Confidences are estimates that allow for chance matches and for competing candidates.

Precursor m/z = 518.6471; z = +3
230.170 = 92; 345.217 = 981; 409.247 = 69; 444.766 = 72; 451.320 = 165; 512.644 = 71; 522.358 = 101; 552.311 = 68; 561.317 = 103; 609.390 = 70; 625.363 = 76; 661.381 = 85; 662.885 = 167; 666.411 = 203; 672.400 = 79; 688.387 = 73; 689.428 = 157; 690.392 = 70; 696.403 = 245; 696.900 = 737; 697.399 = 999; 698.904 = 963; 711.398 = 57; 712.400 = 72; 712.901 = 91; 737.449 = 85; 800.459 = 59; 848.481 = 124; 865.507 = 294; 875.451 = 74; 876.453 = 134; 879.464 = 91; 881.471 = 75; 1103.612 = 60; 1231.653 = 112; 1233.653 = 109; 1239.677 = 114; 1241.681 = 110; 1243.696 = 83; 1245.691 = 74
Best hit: [TMTpro]-RLDQAGSAK[TMTpro]
Reliability: 99%
Formula: C54[13C]14H118N16[15N]4O20 | Monoisotopic mass: 1552.9182 Da | Mass error: +0.8 ppm | Share of listed intensity explained: 36% | Bond coverage: 6 of 8 | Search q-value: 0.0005 | Species: Mus musculus | Order not shown by the fragments: R1-D3
Peak identities:
230.170 = 92 <?>; 345.217 = 981 <b_3++>; 409.247 = 69 <b_4++>; 444.766 = 72 <b_5++>; 451.320 = 165 <y_1>; 512.644 = 71 <prec-H2O+++>; 522.358 = 101 <y_2>; 552.311 = 68 <b_8++>; 561.317 = 103 <?>; 609.390 = 70 <y_3>; 625.363 = 76 <?>; 661.381 = 85 <?>; 662.885 = 167 <?>; 666.411 = 203 <y_4>; 672.400 = 79 <b_3-NH3>; 688.387 = 73 <?>; 689.428 = 157 <b_3>; 690.392 = 70 <?>; 696.403 = 245 <?>; 696.900 = 737 <?>; 697.399 = 999 <?>; 698.904 = 963 <?>; 711.398 = 57 <?>; 712.400 = 72 <?>; 712.901 = 91 <?>; 737.449 = 85 <y_5>; 800.459 = 59 <b_4-NH3>; 848.481 = 124 <y_6-NH3>; 865.507 = 294 <y_6>; 875.451 = 74 <?>; 876.453 = 134 <?>; 879.464 = 91 <?>; 881.471 = 75 <?>; 1103.612 = 60 <b_8>; 1231.653 = 112 <?>; 1233.653 = 109 <?>; 1239.677 = 114 <?>; 1241.681 = 110 <?>; 1243.696 = 83 <?>; 1245.691 = 74 <?>

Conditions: Sample organism: Mus musculus. Proximity biotinylation with an Arl13b-TurboID knock-in mouse was used to map the proteome of primary cilia in brain and compare it with kidney cilia. Streptavidin-enriched biotinylated proteins from TurboID and control tissues were quantified by multiplexed TMTpro proteomics after high-pH fractionation. Conditions of this sample: extract: streptavidin-enriched biotinylated proteins; fraction: fraction 8. Protease used: trypsin. Peptide fragmentation: HCD.